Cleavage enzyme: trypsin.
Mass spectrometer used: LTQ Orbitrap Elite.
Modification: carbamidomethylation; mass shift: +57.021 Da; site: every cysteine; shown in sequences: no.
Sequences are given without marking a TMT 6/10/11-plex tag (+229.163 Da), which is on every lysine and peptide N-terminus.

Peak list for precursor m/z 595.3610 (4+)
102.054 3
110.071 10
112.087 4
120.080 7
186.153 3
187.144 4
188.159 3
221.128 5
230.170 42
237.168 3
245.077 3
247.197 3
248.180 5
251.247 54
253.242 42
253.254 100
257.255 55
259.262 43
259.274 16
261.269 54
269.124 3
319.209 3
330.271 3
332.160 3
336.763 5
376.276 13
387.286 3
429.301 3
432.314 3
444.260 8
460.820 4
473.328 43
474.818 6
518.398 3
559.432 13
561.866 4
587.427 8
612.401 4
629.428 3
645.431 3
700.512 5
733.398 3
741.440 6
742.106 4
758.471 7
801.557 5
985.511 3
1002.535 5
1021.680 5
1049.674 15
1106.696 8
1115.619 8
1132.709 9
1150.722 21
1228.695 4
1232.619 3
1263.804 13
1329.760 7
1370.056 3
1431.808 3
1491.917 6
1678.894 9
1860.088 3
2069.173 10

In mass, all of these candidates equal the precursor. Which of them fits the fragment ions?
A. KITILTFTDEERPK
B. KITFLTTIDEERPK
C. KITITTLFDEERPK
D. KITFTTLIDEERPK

D fits best. The matched b and y ions number 12 for A, 15 for B, 12 for C and 17 for D.

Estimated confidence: near certain, 99%
Marked peaks: 376.276 [y1+]; 473.328 [y2+]; 237.168 [y2++]; 629.428 [y3+]; 758.471 [y4+]; 444.260 [y5++]; 1002.535 [y6+]; 1115.619 [y7+]; 1329.760 [y9+]; 587.427 [b1+]; 700.512 [b2+]; 801.557 [b3+]; 474.818 [b4++]; 1049.674 [b5+]; 1150.722 [b6+]; 1263.804 [b7+]; 1491.917 [b9+]; 612.401 [y3-NH3+]; 741.440 [y4-NH3+]; 985.511 [y6-NH3+]; 1132.709 [b6-H2O+]; 559.432 [a1+]; 1021.680 [a5+]; 102.054 [imm. E]; 112.087 [imm. R-NH3]; 120.080 [imm. F]; 230.170 [intact tag]